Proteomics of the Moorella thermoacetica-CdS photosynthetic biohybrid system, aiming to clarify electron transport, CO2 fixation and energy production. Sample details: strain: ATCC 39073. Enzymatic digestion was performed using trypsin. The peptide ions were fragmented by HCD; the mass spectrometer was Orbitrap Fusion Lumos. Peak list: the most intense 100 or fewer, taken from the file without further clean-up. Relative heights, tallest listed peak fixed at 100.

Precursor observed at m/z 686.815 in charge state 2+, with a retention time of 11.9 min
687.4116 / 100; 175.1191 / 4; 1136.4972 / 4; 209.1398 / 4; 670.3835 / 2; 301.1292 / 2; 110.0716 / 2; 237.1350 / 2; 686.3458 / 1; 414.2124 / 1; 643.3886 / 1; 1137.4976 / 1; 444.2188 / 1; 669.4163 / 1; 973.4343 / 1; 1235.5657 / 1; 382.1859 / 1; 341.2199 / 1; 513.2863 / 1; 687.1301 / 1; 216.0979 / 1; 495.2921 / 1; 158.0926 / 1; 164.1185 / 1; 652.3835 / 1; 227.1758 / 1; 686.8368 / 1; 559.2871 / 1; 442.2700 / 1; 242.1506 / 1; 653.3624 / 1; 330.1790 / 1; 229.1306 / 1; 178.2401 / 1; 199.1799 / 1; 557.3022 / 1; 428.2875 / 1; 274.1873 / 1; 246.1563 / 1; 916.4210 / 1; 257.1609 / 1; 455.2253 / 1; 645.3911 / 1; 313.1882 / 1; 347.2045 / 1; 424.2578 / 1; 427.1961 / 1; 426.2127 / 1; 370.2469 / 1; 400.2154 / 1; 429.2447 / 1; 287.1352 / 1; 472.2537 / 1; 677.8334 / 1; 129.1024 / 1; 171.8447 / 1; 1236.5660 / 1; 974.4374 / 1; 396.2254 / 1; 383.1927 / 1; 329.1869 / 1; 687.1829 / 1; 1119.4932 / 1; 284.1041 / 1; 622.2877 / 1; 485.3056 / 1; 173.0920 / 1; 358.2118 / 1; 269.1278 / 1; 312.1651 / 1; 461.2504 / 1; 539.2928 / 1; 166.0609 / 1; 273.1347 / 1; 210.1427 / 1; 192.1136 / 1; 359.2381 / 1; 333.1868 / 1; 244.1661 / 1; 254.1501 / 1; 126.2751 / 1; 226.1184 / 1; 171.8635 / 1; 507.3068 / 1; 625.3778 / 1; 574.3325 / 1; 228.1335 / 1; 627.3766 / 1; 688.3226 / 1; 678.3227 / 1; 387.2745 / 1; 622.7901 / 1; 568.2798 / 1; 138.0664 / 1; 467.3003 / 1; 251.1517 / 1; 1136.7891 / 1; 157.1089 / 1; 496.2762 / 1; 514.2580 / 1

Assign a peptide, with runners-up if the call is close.
1) HVYGGGNESPAER | 99%

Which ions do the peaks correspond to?
110.07: imm. H
157.11: y1-H2O
158.09: y1-NH3
175.12: y1
209.14: a2
210.14: a2 13C
237.14: b2
287.14: y2-NH3
382.19: b3-H2O
383.19: b3-H2O 13C
455.23: y4-NH3
472.25: y4
559.29: y5
916.42: y9
973.43: y10
974.44: y10 13C
1136.50: y11
1137.50: y11 13C
1235.57: y12
1236.57: y12 13C

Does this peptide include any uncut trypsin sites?
Zero missed sites.

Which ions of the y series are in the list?
y1, y4, y5, y9, y10, y11 and y12.

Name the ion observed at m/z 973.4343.
m/z 973.4343, ion y10, the last 10 residues (GGGNESPAER), charge 1+.

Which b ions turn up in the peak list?
b2.